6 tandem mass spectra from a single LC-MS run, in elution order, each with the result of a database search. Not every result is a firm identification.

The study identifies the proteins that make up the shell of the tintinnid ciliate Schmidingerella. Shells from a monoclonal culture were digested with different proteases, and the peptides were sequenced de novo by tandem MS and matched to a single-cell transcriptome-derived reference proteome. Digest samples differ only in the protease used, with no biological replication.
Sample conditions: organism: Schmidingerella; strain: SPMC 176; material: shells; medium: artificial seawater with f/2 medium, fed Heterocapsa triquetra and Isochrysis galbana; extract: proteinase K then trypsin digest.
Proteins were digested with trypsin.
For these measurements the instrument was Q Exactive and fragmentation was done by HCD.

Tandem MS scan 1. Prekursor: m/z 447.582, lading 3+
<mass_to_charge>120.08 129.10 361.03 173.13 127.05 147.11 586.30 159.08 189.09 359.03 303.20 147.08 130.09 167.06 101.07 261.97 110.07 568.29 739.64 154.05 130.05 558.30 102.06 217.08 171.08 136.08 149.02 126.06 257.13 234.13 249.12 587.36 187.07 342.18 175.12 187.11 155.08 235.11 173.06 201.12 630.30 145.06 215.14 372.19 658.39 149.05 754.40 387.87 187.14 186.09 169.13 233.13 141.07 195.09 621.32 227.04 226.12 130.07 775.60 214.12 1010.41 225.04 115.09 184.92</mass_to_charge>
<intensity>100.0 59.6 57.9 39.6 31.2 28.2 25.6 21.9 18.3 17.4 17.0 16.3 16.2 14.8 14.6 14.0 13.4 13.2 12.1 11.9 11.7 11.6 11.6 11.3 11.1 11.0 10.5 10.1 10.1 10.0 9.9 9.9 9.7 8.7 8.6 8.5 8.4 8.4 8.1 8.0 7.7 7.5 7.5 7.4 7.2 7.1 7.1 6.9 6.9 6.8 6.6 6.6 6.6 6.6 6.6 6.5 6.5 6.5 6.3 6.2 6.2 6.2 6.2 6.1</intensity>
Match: DAVRGSPAANVGVK [90%]
Monoisotopic mass: 1339.7208 Da
Intensity explained: 25%
Matched peaks:
129.10,y1-H2O
130.09,y1-NH3
147.11,y1
159.08,a2
187.07,b2
303.20,y3
342.18,b7^2
558.30,a6
568.29,b6-H2O
586.30,b6
587.36,y6
658.39,y7

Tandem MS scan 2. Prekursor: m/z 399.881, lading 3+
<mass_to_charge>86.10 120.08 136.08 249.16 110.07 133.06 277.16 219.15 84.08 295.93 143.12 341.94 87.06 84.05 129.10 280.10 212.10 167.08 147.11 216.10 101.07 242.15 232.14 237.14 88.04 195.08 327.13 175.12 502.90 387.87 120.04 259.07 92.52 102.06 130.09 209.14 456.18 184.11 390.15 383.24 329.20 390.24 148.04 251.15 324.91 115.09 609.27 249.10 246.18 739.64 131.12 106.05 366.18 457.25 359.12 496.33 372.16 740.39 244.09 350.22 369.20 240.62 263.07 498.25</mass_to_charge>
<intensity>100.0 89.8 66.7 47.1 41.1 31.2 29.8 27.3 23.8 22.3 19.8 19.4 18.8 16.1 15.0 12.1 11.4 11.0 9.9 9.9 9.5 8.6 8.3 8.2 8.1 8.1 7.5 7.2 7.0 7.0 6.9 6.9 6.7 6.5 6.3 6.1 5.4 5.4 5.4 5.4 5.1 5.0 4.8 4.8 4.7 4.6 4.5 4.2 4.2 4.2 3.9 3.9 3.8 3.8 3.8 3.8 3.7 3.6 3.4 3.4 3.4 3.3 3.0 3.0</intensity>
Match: VFPNEDLHVK [70%]
Matched peaks:
84.05,Imm-E-H2O
84.08,Imm-K-NH3
86.10,Imm-L/I
87.06,Imm-N
88.04,Imm-D
102.06,Imm-E
110.07,Imm-H
120.08,Imm-F
129.10,y1-H2O
130.09,y1-NH3
147.11,y1
219.15,a2
246.18,y2
350.22,LHV internal
359.12,NED internal
366.18,DLH internal
383.24,y3
456.18,PNED internal
496.33,y4
740.39,y6

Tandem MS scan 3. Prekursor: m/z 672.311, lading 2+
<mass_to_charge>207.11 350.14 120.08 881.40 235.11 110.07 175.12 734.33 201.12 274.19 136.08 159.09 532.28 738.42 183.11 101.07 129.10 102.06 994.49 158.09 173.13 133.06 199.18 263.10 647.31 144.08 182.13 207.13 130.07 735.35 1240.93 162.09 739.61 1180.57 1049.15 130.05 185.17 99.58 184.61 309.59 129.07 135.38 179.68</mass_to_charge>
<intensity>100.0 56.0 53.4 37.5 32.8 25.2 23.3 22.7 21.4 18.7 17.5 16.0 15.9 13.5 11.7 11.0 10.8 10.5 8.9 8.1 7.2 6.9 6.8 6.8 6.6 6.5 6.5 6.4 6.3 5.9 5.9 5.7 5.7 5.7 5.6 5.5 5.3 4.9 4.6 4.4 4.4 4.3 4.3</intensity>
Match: SFDIFSDEEVR [99%]
Monoisotopic mass: 1342.6041 Da
Intensity explained: 61%
Matched peaks:
102.06,Imm-E
120.08,Imm-F
158.09,y1-NH3
175.12,y1
207.11,a2
235.11,b2
263.10,FD internal
274.19,y2
350.14,b3
532.28,y4
734.33,y6
881.40,y7
994.49,y8

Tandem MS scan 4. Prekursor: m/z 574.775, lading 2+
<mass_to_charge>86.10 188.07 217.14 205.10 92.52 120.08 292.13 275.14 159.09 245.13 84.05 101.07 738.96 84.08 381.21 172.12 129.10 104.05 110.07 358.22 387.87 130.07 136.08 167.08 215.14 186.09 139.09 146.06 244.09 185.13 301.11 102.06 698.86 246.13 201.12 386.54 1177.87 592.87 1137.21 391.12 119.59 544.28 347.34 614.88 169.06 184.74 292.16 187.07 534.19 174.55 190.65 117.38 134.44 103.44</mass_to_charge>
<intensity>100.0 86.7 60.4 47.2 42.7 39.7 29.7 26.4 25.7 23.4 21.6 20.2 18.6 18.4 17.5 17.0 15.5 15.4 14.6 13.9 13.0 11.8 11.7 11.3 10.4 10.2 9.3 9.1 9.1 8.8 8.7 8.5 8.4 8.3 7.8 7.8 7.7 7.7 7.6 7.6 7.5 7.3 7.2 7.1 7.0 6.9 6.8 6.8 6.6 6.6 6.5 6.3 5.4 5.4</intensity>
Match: MLLADQGQSW [99%]
Monoisotopic mass: 1147.5332 Da
Intensity explained: 39%
Matched peaks:
84.05,Imm-Q-NH3
86.10,Imm-L/I
101.07,Imm-Q
104.05,Imm-M
159.09,Imm-W
205.10,y1
217.14,a2
245.13,b2
292.13,y2
358.22,b3
544.28,b5

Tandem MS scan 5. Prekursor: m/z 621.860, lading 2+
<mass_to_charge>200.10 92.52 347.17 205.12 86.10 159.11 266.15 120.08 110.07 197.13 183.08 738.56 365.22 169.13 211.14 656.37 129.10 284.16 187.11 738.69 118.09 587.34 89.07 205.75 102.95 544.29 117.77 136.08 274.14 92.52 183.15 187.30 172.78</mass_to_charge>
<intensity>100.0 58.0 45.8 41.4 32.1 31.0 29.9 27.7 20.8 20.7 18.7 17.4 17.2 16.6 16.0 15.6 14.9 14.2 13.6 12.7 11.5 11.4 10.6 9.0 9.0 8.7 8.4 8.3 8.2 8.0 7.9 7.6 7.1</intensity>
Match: AQFVPLPVSVSV [85%]
Monoisotopic mass: 1241.7020 Da
Intensity explained: 61%
Matched peaks:
86.10,Imm-L/I
118.09,y1
120.08,Imm-F
169.13,VP-CO internal
183.08,b2-NH3
183.15,PL-CO internal
187.11,y2-H2O
197.13,VP internal
200.10,b2
205.12,y2
211.14,PL internal
266.15,PVS-H2O internal
274.14,SVS internal
284.16,PVS internal
347.17,b3
587.34,y6

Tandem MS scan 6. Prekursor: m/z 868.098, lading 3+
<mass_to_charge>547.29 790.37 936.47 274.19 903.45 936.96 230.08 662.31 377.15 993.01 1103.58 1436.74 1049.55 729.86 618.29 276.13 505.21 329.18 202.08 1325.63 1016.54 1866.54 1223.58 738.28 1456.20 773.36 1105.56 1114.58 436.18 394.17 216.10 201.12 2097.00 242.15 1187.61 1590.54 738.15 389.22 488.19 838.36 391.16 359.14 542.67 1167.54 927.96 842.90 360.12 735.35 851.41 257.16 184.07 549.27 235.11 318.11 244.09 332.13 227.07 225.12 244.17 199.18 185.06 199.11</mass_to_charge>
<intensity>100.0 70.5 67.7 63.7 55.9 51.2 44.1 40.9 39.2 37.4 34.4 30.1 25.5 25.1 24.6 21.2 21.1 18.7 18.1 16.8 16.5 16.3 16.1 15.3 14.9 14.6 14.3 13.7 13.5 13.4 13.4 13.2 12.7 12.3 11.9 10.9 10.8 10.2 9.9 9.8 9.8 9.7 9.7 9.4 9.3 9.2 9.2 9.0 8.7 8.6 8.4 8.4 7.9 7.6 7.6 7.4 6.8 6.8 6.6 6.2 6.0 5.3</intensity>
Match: NDFQLIGIQDGYLSLLQDSGEVR and a sodium ion in place of a proton (+21.982 Da), position not fixed by the fragments [90%]
Matched peaks:
201.12,LS internal
202.08,a2
216.10,QD-CO internal
230.08,b2
242.15,QL internal
244.09,QD internal
257.16,y2-NH3
274.19,y2
276.13,FQ internal
359.14,b3-H2O
360.12,b3-NH3
377.15,b3
389.22,FQL internal
391.16,DFQ internal
436.18,GIQD[Cation:Na] internal
488.19,b4-NH3
505.21,b4
547.29,y5
618.29,b5
662.31,y6
773.36,y7-NH3
790.37,y7
842.90,y15-NH3^2
851.41,y15^2
903.45,y8
927.96,y17-NH3^2
936.47,y17^2
993.01,y18^2
1016.54,y9
1049.55,y19^2
1103.58,y10
1223.58,b11
1436.74,y13